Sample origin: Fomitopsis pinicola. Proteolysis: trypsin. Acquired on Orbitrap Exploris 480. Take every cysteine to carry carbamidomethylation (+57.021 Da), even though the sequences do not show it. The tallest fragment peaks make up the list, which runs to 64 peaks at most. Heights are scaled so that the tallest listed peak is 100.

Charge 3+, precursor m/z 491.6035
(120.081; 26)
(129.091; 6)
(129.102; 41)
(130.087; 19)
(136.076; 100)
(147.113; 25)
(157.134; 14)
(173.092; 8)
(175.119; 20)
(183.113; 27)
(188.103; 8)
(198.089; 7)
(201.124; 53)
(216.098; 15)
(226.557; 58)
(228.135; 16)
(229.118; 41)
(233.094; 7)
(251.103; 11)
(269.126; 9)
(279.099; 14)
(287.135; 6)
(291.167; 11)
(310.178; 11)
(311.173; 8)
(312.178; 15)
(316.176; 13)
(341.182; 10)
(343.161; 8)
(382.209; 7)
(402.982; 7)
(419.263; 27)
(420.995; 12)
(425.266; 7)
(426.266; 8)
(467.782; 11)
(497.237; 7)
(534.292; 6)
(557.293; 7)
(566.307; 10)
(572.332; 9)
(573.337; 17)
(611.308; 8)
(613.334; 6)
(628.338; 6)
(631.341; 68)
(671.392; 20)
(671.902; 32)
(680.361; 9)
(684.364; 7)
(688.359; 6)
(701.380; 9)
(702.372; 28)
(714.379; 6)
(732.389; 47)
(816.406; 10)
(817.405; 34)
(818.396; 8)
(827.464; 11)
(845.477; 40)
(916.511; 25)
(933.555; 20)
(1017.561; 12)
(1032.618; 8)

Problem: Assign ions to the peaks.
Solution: y6 631.341, a2 201.124, y7 732.389, y1-H2O 129.102, b2 229.118, y8 845.477, y4 419.263, y9 916.511, y1 147.113, y1-NH3 130.087, y6^2 316.176, y10 1017.561, y3 291.167, y8-H2O 827.464, y11^2 566.307, internal PDK 341.182, internal NTA-H2O 269.126, y13^2 680.361, internal DLN 343.161, b6-NH3 611.308, b5 557.293, internal NTA 287.135, y5 534.292, y6-H2O 613.334, y7-H2O 714.379, b6 628.338

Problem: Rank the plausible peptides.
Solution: LDLNTALTPDKGSK - almost certain, 99%

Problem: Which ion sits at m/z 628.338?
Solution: The peak at m/z 628.338 is the ion b6, which here means the first 6 residues (LDLNTA), charge 1+.